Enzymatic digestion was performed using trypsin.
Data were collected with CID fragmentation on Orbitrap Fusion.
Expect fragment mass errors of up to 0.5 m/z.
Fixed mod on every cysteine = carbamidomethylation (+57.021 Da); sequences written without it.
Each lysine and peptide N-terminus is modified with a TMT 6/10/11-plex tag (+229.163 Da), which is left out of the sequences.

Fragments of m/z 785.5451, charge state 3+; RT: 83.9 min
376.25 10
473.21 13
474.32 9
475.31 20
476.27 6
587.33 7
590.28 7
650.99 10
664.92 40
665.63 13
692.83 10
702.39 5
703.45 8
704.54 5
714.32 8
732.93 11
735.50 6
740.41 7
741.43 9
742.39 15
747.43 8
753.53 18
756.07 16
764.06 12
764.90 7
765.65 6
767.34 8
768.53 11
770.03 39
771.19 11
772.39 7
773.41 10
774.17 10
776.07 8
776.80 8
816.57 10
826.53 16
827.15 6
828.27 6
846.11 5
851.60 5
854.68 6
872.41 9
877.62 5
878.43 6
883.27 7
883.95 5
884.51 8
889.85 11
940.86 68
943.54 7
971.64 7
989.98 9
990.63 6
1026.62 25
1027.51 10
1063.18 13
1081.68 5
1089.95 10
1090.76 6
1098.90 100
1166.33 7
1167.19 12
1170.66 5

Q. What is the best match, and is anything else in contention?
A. KLTAVKPIIIDVK
Conf.: firm, 99%
Other candidates: nothing close

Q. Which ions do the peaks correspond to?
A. 940.86 [b11^2], 664.92 [b6^2], 770.03 [b8^2], 1026.62 [y7], 475.31 [y2], 826.53 [b9^2], 742.39 [y9^2], 768.53 [y10-H2O^2], 1027.51 [y7 isotope], 816.57 [y5], 773.41 [a3], 376.25 [y1], 692.83 [y8^2], 989.98 [b12^2], 872.41 [b4], 703.45 [y4], 884.51 [y12^2], 971.64 [b5], 883.27 [b10^2], 587.33 [b1], 828.27 [y11^2], 476.27 [y2 isotope]

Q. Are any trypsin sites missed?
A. 1, on the C-terminal side of K1.